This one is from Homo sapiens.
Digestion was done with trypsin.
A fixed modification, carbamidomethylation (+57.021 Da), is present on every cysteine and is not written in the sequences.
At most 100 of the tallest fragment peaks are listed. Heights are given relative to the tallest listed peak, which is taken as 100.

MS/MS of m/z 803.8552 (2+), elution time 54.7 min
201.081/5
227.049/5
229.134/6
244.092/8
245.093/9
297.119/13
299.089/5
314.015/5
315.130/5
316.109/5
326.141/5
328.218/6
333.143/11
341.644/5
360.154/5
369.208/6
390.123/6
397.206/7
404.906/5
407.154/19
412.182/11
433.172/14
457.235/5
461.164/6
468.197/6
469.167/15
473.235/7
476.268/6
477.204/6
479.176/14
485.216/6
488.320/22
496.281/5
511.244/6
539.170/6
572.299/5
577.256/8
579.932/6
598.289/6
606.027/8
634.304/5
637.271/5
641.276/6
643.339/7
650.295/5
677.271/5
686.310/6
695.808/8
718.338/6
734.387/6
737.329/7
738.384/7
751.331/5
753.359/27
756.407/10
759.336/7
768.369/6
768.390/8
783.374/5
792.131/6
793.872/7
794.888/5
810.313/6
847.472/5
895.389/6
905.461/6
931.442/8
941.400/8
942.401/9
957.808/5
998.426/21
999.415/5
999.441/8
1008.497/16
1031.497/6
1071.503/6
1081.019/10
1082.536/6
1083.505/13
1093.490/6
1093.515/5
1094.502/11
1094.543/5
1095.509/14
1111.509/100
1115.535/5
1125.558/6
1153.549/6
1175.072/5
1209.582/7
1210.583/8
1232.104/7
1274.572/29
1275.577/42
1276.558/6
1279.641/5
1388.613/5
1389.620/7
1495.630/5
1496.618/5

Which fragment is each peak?
ion	m/z
y3 +NEA	333.143
b4	469.167
b8	941.400
b9 +G	998.426
b10 +L	1111.509
b11 +Y	1274.572
b12 +N	1388.613
b13²⁺ +E	759.336
y3-H2O	315.130
y3-NH3	316.109
y4-NH3	479.176
b7-H2O	810.313
b10-H2O	1093.490
b12-NH3²⁺	686.310
internal PFD	360.154
internal YNE	407.154
b8 13C	942.401
b11 13C	1275.577
b12 13C	1389.620

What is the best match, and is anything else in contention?
EDSHPFDLGLYNEA, high

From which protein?
Replication protein A 14 kDa subunit (RPA3, P35244), residues 89 to 102.